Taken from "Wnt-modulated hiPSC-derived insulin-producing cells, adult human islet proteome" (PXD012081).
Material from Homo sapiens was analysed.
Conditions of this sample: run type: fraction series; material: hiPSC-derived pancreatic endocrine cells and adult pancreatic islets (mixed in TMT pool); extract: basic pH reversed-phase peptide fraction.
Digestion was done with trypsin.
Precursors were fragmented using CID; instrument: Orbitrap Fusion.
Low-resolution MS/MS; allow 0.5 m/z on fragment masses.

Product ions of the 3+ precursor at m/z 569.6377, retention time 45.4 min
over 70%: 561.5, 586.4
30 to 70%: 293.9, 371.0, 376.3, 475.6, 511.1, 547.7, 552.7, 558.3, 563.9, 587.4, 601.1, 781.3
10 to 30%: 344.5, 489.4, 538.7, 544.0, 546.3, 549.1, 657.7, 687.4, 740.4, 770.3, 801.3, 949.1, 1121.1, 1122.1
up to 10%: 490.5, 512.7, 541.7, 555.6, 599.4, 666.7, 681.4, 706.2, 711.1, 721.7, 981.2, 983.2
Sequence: (+229.16)-C(+57.02)GVC(+57.02)NEATPIK(+229.16), secure
Formula: C66[13C]8H125N17[15N]2O22S2
Calculated monoisotopic mass: 1705.8897 Da
Matched intensity: 53%
Backbone bonds with an ion: 6 of 10
Neutral mass: 1705.891 Da
Assignments: y1 376.3 | y2 489.4 | y3 586.4 | y3++ 293.9 | y4 687.4 | y4++ 344.5 | b3 546.3 | b6++ 475.6 | b7++ 511.1 | b8++ 561.5 | b10++ 666.7 | precursor-H2O+++ 563.9 | y2 isotope 490.5 | y3 isotope 587.4